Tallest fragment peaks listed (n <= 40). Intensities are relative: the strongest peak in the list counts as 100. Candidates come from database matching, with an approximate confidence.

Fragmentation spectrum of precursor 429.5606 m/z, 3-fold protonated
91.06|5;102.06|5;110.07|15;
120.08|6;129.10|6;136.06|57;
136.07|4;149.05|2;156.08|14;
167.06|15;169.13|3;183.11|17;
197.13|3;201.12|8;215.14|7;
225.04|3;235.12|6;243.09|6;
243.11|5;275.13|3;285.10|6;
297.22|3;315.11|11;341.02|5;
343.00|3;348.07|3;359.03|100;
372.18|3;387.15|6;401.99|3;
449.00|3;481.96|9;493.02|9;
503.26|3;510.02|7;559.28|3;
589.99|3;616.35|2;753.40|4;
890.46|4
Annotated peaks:
m/z 156.08: y1
m/z 243.11: y2
m/z 503.26: y4
m/z 616.35: y5
m/z 753.40: y6
m/z 890.46: y7
m/z 102.06: a1
m/z 201.12: a2
m/z 110.07: H immonium
m/z 120.08: F immonium
First choice: EVAPHHLFLSH, 99%
Molecular formula: C60H87N17O15
Calculated monoisotopic mass: 1285.6568 Da
Bond coverage: 6 of 10
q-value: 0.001
From protein: Multifunctional protein CAD (CAD, P27708)
Position in protein: 1637-1647

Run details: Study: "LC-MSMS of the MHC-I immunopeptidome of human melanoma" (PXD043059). This one is from Homo sapiens. The sample: extract: MHC class I immunoprecipitated peptides. The samples were not digested with a protease. Measurements were performed with orbitrap as the instrument.